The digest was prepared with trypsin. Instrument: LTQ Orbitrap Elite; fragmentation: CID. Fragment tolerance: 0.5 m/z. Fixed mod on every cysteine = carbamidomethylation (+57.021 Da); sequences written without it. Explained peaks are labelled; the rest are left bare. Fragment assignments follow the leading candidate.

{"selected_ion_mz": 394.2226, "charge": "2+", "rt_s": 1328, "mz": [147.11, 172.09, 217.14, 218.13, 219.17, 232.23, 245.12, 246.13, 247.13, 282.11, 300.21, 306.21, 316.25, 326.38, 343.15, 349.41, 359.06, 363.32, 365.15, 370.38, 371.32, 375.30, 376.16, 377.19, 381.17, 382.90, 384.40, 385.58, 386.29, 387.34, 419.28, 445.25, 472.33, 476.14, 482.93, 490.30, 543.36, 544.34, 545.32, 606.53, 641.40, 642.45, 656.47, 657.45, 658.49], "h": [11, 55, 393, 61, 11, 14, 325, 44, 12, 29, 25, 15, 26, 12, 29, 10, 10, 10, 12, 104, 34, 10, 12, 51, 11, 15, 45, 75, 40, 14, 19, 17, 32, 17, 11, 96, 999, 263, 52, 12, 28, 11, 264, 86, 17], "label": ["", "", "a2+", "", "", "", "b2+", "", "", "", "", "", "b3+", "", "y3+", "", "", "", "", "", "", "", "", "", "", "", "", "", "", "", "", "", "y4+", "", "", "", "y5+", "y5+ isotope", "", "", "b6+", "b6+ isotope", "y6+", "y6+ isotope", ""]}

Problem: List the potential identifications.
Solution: MLAEPVK - 99%

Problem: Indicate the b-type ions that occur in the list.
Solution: b2, b3 and b6.

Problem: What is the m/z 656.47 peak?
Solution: What appears at m/z 656.47 is y6+, namely the last 6 residues (LAEPVK), charge 1+.